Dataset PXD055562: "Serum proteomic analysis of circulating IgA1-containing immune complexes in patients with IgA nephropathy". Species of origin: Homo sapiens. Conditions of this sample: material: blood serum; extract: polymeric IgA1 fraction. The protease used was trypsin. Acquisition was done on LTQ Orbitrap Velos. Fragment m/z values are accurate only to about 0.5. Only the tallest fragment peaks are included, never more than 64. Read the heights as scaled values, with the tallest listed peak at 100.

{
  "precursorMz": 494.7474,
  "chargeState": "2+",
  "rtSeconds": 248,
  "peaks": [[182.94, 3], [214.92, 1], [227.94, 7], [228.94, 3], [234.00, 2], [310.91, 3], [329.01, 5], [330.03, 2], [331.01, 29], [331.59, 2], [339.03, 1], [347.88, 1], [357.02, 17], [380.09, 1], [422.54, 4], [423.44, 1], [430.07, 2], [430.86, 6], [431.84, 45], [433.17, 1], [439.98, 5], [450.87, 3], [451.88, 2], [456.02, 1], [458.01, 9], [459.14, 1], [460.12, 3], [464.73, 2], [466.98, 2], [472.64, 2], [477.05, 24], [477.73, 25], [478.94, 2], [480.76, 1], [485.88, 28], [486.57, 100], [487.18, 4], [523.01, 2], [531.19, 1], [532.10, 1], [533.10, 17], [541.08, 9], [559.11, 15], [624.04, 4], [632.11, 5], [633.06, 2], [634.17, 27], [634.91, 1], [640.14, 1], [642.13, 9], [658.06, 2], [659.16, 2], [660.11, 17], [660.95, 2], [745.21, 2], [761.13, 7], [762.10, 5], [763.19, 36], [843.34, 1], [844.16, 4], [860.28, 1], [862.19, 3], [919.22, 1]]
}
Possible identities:
- AGCVATQNPK, 80%
- something unlisted, 20%
Precursor neutral mass: 987.480 Da
Peaks accounted for:
331.01 → b4
430.86 → y8^2
485.88 → prec-18^2
486.57 → prec-17^2